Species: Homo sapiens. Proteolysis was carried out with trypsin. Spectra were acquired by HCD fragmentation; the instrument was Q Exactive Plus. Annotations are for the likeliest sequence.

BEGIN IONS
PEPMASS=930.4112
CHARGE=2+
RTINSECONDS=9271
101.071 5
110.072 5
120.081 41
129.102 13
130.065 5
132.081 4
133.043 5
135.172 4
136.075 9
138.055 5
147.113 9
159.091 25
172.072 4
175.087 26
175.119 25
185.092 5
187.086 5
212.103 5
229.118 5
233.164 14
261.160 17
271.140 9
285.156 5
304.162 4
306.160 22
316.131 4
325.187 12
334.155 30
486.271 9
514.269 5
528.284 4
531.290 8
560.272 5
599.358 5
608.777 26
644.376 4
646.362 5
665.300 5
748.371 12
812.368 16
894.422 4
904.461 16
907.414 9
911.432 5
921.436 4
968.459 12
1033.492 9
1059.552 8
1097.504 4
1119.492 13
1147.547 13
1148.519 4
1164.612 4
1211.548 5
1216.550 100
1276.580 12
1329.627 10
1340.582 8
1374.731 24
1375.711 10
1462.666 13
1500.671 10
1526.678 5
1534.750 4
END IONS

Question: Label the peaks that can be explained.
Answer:
175.119 y1 +R
665.300 y5
812.368 y6 +F
911.432 y7 +V
968.459 y8 +G
1097.504 y9 +E
1211.548 y10 +N
1340.582 y11 +E
1526.678 y12 +W
334.155 b2 +FW
514.269 y4-CH4SO
748.371 y6-CH4SO
894.422 y7-NH3
904.461 y8-CH4SO
1147.547 y10-CH4SO
1276.580 y11-CH4SO
1462.666 y12-CH4SO
306.160 a2
101.071 Imm-Q
120.081 Imm-F
159.091 Imm-W

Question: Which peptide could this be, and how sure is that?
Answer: FWWENEGVFSM(ox)QQR, probability 99%
Another precursor seems to contribute: LFVGNLPPDITEEEMR/2 at m/z 930.46, with b2 261.160, b5 531.290, b6 644.376, y7 907.414, y9 1119.492, y10 1216.550, y11 1329.627